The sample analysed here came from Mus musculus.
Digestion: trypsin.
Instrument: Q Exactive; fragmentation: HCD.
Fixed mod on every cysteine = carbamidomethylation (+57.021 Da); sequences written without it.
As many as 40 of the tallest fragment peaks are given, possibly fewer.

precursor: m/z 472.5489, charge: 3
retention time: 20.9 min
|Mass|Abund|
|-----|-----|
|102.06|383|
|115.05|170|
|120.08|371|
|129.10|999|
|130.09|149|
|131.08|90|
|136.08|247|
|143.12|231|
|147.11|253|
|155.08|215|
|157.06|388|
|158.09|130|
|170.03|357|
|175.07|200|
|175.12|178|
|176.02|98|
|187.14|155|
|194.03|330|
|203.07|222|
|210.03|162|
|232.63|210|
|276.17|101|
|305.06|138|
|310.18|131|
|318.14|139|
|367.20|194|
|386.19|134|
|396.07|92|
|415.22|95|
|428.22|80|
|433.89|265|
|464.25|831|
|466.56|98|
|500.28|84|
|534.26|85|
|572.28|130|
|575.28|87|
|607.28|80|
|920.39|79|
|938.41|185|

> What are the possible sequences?
SDFKEESEPGYK
Posterior probability: 0.99

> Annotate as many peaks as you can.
{"immonium E": 102.06, "immonium F": 120.08, "y1-H2O": 129.10, "y1-NH3": 130.09, "immonium Y": 136.08, "y1": 147.11, "a2": 175.07, "b2": 203.07, "y4++": 232.63, "y2": 310.18, "int(PGY)": 318.14, "y3": 367.20, "y4": 464.25, "y5-H2O": 575.28, "y8-H2O": 920.39, "y8": 938.41}

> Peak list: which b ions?
b2.